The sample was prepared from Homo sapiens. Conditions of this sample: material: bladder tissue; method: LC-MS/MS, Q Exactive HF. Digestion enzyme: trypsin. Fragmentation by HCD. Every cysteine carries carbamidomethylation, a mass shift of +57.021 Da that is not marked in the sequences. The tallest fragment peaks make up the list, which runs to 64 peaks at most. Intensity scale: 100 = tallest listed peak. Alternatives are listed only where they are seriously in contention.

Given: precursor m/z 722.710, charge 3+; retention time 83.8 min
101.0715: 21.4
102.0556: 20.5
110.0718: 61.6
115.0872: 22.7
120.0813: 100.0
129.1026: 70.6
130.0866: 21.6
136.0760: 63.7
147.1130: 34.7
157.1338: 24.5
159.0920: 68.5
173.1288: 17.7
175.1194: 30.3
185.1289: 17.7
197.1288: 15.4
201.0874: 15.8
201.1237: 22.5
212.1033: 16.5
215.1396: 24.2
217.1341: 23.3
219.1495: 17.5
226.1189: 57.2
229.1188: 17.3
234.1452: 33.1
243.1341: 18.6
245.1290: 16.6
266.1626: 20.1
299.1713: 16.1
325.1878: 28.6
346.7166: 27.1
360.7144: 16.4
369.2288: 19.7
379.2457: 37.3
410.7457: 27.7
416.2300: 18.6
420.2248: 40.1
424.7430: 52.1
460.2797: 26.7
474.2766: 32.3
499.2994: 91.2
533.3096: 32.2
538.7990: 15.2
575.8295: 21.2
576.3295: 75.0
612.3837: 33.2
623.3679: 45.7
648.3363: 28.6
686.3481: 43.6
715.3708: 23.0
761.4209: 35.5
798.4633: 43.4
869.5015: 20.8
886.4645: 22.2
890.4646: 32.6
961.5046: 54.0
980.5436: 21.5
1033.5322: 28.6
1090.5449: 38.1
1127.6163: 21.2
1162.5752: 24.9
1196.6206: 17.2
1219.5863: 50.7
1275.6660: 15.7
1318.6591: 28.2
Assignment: HKIPFPQVEEAELDLWSK (confidence 0.99)
PTMs: none; Theoretical neutral mass: 2165.1157 Da; Matched intensity: 59%; Cleavages seen: 15 of 17; Protein: Cytosolic phospholipase A2 gamma (PLA2G4C, Q9UP65); Observed mass: 2165.108 Da
Interpreted peaks:
147.1130,y1+
234.1452,y2+
420.2248,y3+
533.3096,y4+
648.3363,y5+
761.4209,y6+
890.4646,y7+
961.5046,y8+
1090.5449,y9+
1219.5863,y10+
1318.6591,y11+
266.1626,b2+
379.2457,b3+
623.3679,b5+
360.7144,b6++
424.7430,b7++
474.2766,b8++
538.7990,b9++
129.1026,y1-H2O+
130.0866,y1-NH3+
416.2300,b7-NH3++
201.0874,int(EA)
201.1237,int(VE-CO)
215.1396,int(EL-CO)
217.1341,int(PF-CO)
226.1189,int(PQ)
229.1188,int(VE)
243.1341,int(EL)
245.1290,int(PF)
325.1878,int(PQV)
101.0715,imm(Q)
102.0556,imm(E)
110.0718,imm(H)
120.0813,imm(F)
159.0920,imm(W)